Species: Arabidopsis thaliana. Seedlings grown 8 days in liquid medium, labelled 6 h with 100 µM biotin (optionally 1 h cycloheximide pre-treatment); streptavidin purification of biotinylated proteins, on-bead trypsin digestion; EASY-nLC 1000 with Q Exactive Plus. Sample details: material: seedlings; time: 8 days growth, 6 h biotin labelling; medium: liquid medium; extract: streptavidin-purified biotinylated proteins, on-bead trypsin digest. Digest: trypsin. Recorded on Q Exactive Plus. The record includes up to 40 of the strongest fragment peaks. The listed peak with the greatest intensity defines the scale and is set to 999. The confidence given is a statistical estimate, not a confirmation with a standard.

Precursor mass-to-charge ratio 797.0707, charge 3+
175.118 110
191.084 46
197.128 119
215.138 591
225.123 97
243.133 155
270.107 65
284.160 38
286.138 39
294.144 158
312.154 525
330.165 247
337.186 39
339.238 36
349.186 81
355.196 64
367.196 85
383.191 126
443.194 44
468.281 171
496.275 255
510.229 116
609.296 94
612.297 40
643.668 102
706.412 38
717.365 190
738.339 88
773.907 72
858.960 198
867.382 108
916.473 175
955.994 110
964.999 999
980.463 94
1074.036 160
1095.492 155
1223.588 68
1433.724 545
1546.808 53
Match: EISMPN(+0.98)GLLPLKDIEEVGYDR [99%]
Modifications: deamidation on N6; Error: +0.8 ppm; Backbone bonds with an ion: 15 of 20; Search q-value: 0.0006
Fragment annotation: 964.999 y17²⁺, 215.138 a2, 1433.724 y12, 312.154 b3-H2O, 496.275 int PN(+0.98)GLL, 330.165 b3, 858.960 y15²⁺, 717.365 y12²⁺, 916.473 y16²⁺, 1074.036 y19²⁺, 243.133 b2, 1095.492 y9, 383.191 int PN(+0.98)GL, 510.229 y4, 175.118 y1, 955.994 y17-H2O²⁺, 867.382 y7, 225.123 b2-H2O, 609.296 y5, 980.463 y8, 738.339 y6, 773.907 y13²⁺, 1223.588 y10, 270.107 int PN(+0.98)G, 1546.808 y13, 443.194 b4-H2O, 612.297 y10²⁺, 286.138 int N(+0.98)GL, 339.238 int PLK